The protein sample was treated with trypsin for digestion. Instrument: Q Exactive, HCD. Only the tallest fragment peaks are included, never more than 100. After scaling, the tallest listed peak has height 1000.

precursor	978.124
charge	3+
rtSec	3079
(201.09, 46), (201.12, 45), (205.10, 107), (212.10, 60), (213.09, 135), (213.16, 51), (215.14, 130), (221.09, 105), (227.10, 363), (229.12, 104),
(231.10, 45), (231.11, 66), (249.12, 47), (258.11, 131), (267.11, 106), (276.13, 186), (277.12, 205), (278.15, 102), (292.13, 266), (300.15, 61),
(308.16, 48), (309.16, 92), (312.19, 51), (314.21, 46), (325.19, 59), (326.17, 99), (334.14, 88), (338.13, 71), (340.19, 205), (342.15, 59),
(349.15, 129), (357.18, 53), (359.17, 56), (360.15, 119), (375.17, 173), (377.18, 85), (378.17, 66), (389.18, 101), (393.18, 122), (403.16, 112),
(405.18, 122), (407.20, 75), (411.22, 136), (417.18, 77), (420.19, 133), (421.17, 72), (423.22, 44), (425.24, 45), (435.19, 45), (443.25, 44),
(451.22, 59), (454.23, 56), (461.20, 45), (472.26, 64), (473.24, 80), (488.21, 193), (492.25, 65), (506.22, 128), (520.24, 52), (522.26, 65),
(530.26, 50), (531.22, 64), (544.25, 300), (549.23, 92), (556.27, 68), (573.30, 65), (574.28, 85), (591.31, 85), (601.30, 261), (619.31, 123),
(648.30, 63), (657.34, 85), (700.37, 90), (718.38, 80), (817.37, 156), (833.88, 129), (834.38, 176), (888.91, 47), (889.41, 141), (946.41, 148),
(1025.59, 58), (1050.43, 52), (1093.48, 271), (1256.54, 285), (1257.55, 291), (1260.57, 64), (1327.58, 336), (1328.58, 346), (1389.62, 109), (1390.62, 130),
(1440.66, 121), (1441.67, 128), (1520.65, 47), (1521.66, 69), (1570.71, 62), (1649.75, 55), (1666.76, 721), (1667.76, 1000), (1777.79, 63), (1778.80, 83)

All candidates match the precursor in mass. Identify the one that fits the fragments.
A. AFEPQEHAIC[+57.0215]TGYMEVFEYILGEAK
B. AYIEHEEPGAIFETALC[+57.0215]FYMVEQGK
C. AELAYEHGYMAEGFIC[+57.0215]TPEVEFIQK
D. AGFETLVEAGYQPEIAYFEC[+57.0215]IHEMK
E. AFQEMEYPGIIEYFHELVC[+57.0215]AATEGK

The answer is D.

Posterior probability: 99%
Fragment annotation: int. EAG = 258.11; b(3) = 276.13; y(2) = 278.15; int. AGY = 292.13; int. VEA = 300.15; int. TLV = 314.21; int. GFE = 334.14; int. PEI = 340.19; int. GYQ = 349.15; int. VEAG = 357.18; int. FET-H2O = 360.15; a(4) = 377.18; int. FET = 378.17; y(3)-H2O = 389.18; int. EC[+57.0215]I = 403.16; b(4) = 405.18; y(3) = 407.20; int. PEIA = 411.22; int. AGYQ = 420.19; int. EAGY = 421.17; int. GFET = 435.19; int. ETLV = 443.25; b(5)-H2O = 488.21; b(5) = 506.22; y(4) = 544.25; int. PEIAY = 574.28; a(6) = 591.31; b(6)-H2O = 601.30; b(6) = 619.31; y(5) = 657.34; b(7)-H2O = 700.37; b(7) = 718.38; y(6) = 817.37; y(13)^2 = 833.88; y(13)^2 iso1 = 834.38; y(14)-H2O^2 = 888.91; y(14)-NH3^2 = 889.41; y(7) = 946.41; y(8) = 1093.48; y(9) = 1256.54; y(9) iso1 = 1257.55; y(10) = 1327.58; y(10) iso1 = 1328.58; y(11) = 1440.66; y(11) iso1 = 1441.67; y(13) = 1666.76; y(13) iso1 = 1667.76; y(14)-NH3 = 1777.79; y(14)-NH3 iso1 = 1778.80